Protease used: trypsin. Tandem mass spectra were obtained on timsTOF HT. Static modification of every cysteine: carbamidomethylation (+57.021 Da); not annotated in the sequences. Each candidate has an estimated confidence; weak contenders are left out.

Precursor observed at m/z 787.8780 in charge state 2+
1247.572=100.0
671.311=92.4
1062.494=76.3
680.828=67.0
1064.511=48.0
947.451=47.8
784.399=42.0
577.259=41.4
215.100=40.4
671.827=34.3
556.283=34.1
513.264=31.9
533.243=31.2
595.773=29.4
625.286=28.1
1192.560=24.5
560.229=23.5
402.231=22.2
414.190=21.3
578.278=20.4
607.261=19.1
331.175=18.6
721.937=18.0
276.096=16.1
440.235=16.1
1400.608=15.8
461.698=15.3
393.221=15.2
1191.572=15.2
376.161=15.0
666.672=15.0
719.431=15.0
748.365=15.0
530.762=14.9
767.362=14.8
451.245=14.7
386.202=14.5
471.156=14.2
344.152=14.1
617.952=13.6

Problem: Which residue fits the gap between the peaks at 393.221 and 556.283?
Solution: Peak-to-peak difference 163.062; matches tyrosine (Y), residue mass 163.063.

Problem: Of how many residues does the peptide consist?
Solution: 13 residues.

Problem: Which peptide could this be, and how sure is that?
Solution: N(deam)VIGQDYLDYAFR 98%

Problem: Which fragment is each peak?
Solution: {"b2": 215.100, "y3": 393.221, "b5": 513.264, "y4": 556.283, "y9(2+)": 595.773, "y5": 671.311, "y11-18(2+)": 671.827, "y11(2+)": 680.828, "y6-17": 767.362, "y6": 784.399, "y7": 947.451, "y8": 1062.494, "y10": 1247.572, "b12": 1400.608}

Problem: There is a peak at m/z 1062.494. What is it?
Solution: m/z 1062.494, ion y8, the last 8 residues (DYLDYAFR), charge 1+.

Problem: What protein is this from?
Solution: Endo-1,4-beta-xylanase Z (xynZ, P10478), residues 661 to 673.

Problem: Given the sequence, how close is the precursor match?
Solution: Theory gives m/z 787.8779; the error is then +0.1 ppm.